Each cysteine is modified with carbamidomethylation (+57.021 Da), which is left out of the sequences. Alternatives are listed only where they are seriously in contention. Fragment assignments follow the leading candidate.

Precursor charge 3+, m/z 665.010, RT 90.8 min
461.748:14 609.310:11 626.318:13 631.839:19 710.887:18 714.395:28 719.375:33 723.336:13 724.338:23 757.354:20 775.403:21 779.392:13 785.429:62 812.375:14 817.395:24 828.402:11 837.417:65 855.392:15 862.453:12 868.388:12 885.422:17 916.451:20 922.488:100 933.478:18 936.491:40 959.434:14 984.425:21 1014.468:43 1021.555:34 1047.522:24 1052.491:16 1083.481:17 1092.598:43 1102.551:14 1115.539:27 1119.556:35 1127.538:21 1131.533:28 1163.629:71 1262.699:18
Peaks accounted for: y7 = 714.395, y8 +A = 785.429, y9 +H = 922.488, y9++ = 461.748, y10 +V = 1021.555, y11 +A = 1092.598, y12 +A = 1163.629, y13 +V = 1262.699, y15++ +SA = 710.887, y16++ +E = 775.403, b9-H2O = 812.375
Call: ATGDVESAVAAVHANVAPGTR (prob. 90%)
Mods: none; Formula: C83H137N27O30; Calculated mass: 1992.0025 Da; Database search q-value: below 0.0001; Protein match: Signal peptidase (BN1205_031760, B9QND8); Observed mass: 1992.008 Da; Order not fixed by the main ion series: A1-V5, S7-A8, N15-R21
Likely co-fragmented peptide: VTLEQMYSGATK/2 at m/z 664.33, with y6 = 626.318, y7 = 757.354, y8 = 885.422, y10 = 1127.538

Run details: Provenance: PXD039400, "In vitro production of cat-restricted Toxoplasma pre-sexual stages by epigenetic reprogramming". Species listed for the study: Homo sapiens and Toxoplasma gondii RH. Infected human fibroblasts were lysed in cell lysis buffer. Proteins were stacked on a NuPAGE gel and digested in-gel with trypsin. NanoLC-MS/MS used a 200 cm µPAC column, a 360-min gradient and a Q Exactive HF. Experimental condition: strain: RH AP2XII-1 mAID / AP2XI-2 mAID; material: infected human foreskin fibroblast cells; genotype: AP2XII-1 and AP2XI-2 conditional double knockdown (auxin-inducible degron); treatment: indole-3-acetic acid (AP2 depletion); time: 48 h; medium: DMEM with 10% fetal bovine serum. Digestion enzyme: trypsin. Instrument used: Q Exactive HF.